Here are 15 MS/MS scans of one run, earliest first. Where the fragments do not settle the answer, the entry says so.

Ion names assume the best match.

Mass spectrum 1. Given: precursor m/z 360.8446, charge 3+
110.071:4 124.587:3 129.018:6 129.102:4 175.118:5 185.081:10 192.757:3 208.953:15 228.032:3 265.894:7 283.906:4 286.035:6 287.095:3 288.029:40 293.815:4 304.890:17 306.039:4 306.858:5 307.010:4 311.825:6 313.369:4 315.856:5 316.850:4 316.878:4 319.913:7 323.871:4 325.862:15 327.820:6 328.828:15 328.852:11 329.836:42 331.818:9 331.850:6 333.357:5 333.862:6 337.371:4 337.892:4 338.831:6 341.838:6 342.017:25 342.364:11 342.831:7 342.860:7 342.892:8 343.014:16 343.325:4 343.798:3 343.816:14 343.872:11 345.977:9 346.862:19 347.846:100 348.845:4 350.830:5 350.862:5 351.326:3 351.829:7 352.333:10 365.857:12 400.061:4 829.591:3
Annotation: no assignments
Peptide call: no reliable match

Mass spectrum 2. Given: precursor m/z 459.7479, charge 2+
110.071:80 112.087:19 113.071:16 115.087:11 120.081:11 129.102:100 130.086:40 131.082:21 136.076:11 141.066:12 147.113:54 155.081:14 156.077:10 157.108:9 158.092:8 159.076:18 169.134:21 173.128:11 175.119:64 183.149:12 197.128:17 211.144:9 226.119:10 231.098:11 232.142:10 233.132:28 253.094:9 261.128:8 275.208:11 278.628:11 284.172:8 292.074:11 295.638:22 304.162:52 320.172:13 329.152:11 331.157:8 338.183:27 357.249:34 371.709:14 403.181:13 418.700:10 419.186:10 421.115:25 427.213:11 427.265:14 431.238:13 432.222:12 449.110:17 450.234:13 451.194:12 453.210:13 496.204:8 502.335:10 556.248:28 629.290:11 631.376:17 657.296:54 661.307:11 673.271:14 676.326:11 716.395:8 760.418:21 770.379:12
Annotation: 129.102 [y1-H2O] | 147.113 [y1] | 130.086 [y1-NH3] | 760.418 [y6] | 131.082 [a2] | 159.076 [b2] | 631.376 [y5] | 371.709 [y6-H2O(2+)] | 431.238 [y7(2+)] | 141.066 [b2-H2O] | 275.208 [y2] | 502.335 [y4]
Peptide call: GTEELNKK (strong)
Mods: none
Likely also present: M[+15.9949]LTHDER, 2+, precursor 459.21. Ions: 175.119 [y1] | 261.128 [b2] | 304.162 [y2] | 419.186 [y3] | 556.248 [y4] | 657.296 [y5] | 770.379 [y6]

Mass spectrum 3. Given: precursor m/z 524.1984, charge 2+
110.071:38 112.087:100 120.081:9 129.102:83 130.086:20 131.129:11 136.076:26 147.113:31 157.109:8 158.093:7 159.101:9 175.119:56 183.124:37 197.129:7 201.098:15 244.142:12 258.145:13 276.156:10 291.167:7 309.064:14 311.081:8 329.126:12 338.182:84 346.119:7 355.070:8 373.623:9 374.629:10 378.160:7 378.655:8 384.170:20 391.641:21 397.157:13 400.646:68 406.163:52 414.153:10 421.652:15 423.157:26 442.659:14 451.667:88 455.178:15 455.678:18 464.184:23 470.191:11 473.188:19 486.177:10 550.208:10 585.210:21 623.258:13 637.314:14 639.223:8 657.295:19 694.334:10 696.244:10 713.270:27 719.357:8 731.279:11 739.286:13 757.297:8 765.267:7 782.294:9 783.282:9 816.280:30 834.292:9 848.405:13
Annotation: no assignments
Peptide call: unidentified

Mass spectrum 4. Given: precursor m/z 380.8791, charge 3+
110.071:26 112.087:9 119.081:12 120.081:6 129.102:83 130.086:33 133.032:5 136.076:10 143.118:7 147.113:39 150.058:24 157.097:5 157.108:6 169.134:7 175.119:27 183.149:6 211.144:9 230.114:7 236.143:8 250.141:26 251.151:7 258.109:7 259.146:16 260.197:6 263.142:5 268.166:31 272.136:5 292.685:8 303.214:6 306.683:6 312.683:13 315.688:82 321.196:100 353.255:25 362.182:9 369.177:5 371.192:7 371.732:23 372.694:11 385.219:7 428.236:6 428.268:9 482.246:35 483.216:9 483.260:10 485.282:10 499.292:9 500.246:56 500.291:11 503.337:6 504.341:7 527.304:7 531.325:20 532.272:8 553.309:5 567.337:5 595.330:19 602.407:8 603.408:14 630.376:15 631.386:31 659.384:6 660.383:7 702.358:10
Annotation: 321.196 [y5(2+)] | 500.246 [b4] | 175.119 [y1] | 312.683 [y5-NH3(2+)] | 112.087 [R-NH3 immonium] | 483.216 [b4-NH3] | 385.219 [b3] | 527.304 [y4-NH3] | 157.108 [y1-H2O] | 428.236 [y3-NH3] | 272.136 [b2]
Peptide call: RDLDPVNRR (moderate)

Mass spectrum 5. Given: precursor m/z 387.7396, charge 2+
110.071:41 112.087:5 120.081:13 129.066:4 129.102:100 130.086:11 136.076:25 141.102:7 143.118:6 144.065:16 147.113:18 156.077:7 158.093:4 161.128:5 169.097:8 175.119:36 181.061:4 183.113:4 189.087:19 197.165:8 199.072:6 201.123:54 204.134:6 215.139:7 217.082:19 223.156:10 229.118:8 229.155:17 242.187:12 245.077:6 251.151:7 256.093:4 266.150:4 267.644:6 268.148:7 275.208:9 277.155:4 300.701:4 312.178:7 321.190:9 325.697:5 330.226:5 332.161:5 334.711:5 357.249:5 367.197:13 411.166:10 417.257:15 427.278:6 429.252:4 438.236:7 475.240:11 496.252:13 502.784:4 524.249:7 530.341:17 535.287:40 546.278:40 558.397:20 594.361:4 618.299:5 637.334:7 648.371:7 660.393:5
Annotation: 129.102 [y1-H2O] | 558.397 [y5] | 189.087 [a2] | 217.082 [b2] | 147.113 [y1] | 130.086 [y1-NH3] | 275.208 [y2] | 199.072 [b2-H2O] | 330.226 [y6(2+)] | 256.093 [b3-H2O]
Peptide call: DTGILKK (weak)

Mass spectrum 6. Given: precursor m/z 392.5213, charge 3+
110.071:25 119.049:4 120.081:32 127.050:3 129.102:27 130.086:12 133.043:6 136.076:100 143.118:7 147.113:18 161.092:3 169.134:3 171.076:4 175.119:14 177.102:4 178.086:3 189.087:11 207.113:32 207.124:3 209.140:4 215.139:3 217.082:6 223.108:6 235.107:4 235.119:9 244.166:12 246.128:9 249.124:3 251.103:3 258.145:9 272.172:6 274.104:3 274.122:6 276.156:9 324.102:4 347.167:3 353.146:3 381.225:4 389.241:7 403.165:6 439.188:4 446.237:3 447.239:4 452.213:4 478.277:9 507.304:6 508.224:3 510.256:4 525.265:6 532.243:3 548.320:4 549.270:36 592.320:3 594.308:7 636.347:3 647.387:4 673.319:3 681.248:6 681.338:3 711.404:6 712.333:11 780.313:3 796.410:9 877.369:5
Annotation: 136.076 [Y immonium] | 120.081 [F immonium] | 129.102 [y1-H2O] | 110.071 [H immonium] | 147.113 [y1] | 244.166 [y2] | 130.086 [y1-NH3] | 189.087 [int(SE-CO)] | 478.277 [y4] | 235.119 [int(PH)] | 796.410 [y7] | 681.248 [b6-NH3] | 223.108 [a2] | 217.082 [int(SE)] | 381.225 [y3] | 251.103 [b2] | 274.104 [int(SEG)] | 207.124 [int(PH-CO)] | 592.320 [y5]
Peptide call: YSEGFNPHPK (strong)
Mods: none

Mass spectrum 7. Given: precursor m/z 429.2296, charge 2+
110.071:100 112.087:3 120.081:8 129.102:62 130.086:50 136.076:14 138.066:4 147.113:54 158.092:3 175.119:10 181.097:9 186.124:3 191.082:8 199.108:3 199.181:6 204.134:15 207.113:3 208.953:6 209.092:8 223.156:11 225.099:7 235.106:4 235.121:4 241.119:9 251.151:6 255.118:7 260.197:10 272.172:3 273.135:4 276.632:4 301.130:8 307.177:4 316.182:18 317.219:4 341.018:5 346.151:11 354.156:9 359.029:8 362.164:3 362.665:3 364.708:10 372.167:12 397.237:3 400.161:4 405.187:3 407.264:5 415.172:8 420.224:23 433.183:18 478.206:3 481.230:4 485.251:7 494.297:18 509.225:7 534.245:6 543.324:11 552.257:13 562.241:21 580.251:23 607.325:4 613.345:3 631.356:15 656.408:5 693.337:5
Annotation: 110.071 [H immonium] | 129.102 [y1-H2O] | 147.113 [y1] | 130.086 [y1-NH3] | 420.224 [precursor-H2O(2+)] | 580.251 [b5-H2O] | 316.182 [y5(2+)] | 494.297 [y4] | 433.183 [b4-H2O] | 631.356 [y5] | 372.167 [int(HSF)] | 346.151 [b3-H2O] | 260.197 [y2] | 364.708 [y6(2+)] | 354.156 [int(HSF-H2O)] | 120.081 [F immonium] | 209.092 [b2-H2O] | 225.099 [int(HS)] | 485.251 [int(HSFL)] | 407.264 [y3] | 693.337 [b6-H2O] | 235.106 [int(SF)] | 235.121 [int(PH)] | 307.177 [y5-H2O(2+)] | 199.108 [a2] | 207.113 [int(SF-CO)] | 613.345 [y5-H2O]
Peptide call: EPHSFLK (very strong)
Mods: none

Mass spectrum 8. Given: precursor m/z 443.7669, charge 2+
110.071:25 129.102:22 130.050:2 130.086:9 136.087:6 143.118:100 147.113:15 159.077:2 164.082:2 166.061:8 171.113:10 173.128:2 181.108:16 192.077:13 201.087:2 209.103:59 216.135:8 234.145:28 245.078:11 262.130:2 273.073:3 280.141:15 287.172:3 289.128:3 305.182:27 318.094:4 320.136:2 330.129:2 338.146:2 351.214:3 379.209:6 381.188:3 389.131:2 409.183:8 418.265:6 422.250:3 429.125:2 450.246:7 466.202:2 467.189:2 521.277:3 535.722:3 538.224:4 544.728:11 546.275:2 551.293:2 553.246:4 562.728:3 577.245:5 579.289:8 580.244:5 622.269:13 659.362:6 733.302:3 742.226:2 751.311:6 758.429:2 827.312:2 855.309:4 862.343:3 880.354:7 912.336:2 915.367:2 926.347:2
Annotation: no assignments
Peptide call: no confident match

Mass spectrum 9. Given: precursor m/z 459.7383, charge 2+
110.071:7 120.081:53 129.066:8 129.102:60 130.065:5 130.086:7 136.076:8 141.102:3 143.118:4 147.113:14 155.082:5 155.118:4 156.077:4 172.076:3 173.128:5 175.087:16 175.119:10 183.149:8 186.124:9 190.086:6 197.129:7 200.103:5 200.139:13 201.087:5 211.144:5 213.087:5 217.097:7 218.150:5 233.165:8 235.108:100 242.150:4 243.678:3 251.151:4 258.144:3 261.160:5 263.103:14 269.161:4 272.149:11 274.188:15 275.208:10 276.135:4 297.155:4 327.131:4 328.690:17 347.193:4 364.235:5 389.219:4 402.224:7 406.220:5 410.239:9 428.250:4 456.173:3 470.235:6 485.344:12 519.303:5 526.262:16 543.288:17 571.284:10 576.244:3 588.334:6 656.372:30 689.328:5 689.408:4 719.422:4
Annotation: no assignments
Peptide call: not identified

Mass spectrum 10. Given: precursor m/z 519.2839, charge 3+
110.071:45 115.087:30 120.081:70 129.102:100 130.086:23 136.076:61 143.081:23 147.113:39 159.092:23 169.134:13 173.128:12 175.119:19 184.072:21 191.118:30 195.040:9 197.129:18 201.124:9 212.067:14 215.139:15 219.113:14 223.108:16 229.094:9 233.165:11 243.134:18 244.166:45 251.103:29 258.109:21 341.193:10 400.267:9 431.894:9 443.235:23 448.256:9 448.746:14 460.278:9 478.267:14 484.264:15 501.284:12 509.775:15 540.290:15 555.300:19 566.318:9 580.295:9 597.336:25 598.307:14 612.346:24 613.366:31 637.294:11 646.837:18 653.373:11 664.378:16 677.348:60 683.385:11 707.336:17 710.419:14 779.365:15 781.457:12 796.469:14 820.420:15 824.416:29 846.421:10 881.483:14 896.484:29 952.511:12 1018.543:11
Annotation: no assignments
Peptide call: unknown

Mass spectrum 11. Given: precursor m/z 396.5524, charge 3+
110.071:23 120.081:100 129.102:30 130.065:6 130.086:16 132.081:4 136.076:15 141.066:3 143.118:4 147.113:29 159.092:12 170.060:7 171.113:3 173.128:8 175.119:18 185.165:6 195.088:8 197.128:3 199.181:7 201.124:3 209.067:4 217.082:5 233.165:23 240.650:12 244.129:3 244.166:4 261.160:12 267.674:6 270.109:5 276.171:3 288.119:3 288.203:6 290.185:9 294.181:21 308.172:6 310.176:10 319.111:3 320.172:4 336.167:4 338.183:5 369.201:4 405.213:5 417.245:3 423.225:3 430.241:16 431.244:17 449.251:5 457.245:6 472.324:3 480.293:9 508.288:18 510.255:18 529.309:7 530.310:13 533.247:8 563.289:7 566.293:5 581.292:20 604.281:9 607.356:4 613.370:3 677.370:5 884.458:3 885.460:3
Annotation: 120.081 [F immonium] | 129.102 [y1-H2O] | 147.113 [y1] | 110.071 [H immonium] | 581.292 [y5] | 508.288 [b4] | 130.086 [y1-NH3] | 480.293 [a4] | 270.109 [int(GTE-H2O)] | 405.213 [int(VFGT)] | 607.356 [b5] | 369.201 [b6-NH3(2+)] | 288.119 [int(GTE)]
Peptide call: KHIEVFGTEK (moderate)

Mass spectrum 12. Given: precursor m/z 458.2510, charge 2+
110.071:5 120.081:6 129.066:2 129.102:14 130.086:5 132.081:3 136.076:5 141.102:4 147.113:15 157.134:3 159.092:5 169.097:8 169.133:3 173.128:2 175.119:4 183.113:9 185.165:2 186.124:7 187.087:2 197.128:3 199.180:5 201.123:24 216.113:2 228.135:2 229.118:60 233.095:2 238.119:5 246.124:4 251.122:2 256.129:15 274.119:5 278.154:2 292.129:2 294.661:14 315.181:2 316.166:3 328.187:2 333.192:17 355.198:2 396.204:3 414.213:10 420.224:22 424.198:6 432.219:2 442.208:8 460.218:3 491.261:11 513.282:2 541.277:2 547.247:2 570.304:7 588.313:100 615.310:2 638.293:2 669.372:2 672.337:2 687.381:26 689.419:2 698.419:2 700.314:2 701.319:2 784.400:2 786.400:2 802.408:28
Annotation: 588.313 [y5] | 229.118 [b2] | 802.408 [y7] | 687.381 [y6] | 201.123 [a2] | 420.224 [y3] | 333.192 [y2] | 147.113 [y1] | 256.129 [int(PAS)] | 294.661 [y5(2+)] | 129.102 [y1-H2O] | 491.261 [y4] | 169.097 [int(PA)] | 442.208 [int(PASW)] | 570.304 [y5-H2O] | 130.086 [y1-NH3] | 238.119 [int(PAS-H2O)] | 274.119 [int(SW)] | 159.092 [W immonium] | 141.102 [int(PA-CO)] | 246.124 [int(SW-CO)] | 197.128 [int(VP)] | 169.133 [int(VP-CO)] | 316.166 [y2-NH3] | 669.372 [y6-H2O] | 328.187 [b3] | 355.198 [int(VPAS)] | 784.400 [y7-H2O] | 315.181 [y2-H2O]
Peptide call: IDVPASWK (very strong)
Mods: none

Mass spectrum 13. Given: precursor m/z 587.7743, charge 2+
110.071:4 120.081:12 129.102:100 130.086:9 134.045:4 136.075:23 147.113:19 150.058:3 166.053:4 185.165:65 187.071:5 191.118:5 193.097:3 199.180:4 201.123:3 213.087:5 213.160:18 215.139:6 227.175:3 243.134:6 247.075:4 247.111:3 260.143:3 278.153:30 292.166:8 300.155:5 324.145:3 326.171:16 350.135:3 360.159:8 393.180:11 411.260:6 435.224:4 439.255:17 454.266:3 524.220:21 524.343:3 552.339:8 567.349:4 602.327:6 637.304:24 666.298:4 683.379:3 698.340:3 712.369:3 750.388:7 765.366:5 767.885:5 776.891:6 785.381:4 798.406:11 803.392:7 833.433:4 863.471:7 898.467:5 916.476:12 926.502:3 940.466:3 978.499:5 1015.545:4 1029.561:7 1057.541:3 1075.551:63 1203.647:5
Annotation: no assignments
Peptide call: unidentified

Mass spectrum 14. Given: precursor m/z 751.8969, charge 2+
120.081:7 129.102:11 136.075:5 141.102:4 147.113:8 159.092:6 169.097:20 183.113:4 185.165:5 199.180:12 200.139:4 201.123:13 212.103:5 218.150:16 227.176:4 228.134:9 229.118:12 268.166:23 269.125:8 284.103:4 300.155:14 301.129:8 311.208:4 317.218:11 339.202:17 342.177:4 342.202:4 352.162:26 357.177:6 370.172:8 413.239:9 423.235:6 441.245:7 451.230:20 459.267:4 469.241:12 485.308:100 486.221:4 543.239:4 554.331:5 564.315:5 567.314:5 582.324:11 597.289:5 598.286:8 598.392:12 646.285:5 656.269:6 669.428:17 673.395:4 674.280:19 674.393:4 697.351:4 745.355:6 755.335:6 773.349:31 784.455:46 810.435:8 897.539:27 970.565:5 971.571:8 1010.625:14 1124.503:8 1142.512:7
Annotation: no assignments
Peptide call: none found
Part of the spectrum fits: AGVEEGMVPGGGTVLIDAIPAVAK, 3+, precursor 751.07. Ions: 147.113 [y1] | 218.150 [y2] | 228.134 [b3] | 317.218 [y3] | 357.177 [b4] | 485.308 [y5] | 486.221 [b5] | 543.239 [b6] | 598.392 [y6] | 669.428 [y7] | 674.280 [b7] | 773.349 [b8] | 784.455 [y8] | 897.539 [y9] | 1010.625 [y10] | 1142.512 [b13]

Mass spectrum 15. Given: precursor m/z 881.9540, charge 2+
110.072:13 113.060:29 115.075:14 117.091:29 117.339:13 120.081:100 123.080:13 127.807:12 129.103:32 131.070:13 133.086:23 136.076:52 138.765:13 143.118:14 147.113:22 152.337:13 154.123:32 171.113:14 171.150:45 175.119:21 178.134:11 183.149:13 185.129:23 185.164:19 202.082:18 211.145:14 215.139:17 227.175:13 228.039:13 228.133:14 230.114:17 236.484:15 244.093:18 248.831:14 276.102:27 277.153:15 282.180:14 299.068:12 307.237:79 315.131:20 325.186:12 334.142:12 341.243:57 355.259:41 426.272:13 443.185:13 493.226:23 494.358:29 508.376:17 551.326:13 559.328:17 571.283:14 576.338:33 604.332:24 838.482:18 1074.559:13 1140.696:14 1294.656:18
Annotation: no assignments
Peptide call: unknown

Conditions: Digested with trypsin. Spectra from Orbitrap Exploris 480, fragmentation method HCD.